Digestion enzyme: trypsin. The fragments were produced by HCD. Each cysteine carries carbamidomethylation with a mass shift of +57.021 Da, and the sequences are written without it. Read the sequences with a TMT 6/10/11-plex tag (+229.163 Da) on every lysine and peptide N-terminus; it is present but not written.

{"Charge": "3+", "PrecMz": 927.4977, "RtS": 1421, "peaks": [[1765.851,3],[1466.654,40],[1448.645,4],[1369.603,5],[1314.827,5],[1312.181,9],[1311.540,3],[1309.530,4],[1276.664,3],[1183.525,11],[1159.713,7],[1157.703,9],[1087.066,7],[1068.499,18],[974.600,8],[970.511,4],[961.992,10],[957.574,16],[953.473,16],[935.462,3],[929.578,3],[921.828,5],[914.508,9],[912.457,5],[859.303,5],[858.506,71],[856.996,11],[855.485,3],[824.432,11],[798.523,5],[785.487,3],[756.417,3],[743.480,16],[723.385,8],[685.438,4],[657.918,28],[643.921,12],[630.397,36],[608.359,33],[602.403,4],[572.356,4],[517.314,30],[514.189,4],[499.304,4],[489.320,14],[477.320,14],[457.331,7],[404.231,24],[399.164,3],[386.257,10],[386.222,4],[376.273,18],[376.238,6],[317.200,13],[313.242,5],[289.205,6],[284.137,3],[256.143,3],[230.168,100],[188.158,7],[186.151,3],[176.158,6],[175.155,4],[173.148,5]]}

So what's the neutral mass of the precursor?
2779.471 Da [(m/z − 1.00728) × 3].

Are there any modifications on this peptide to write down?
No.

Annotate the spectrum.
230.168 cleaved tag; 256.143 internal PW-28; 284.137 internal PW; 289.205 a1; 317.200 b1; 376.238 a2; 376.273 y1; 386.222 b2-18; 399.164 internal PWD; 404.231 b2; 457.331 internal VK; 477.320 y2; 489.320 a3; 499.304 b3-18; 514.189 internal PWDD; 517.314 b3; 572.356 internal DVK; 602.403 a4; 608.359 y3; 630.397 b4; 657.918 b8(2+); 685.438 internal LDVK; 723.385 y4; 743.480 b5; 756.417 internal KPWD; 824.432 y5; 856.996 b11(2+); 858.506 b6; 912.457 y11(2+); 914.508 b12(2+); 921.828 precursor-17(3+); 929.578 a7; 935.462 y6-18; 953.473 y6; 957.574 b7; 961.992 y12(2+); 970.511 b13-17(2+); 1068.499 y7; 1087.066 b15(2+); 1183.525 y8; 1314.827 b8; 1369.603 y9; 1448.645 y10-18; 1466.654 y10

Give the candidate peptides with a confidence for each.
SSILLDVKPWDDETDMTK
How sure: almost certain

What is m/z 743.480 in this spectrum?
It is b5 at m/z 743.480: the first 5 residues (SSILL), charge 1+.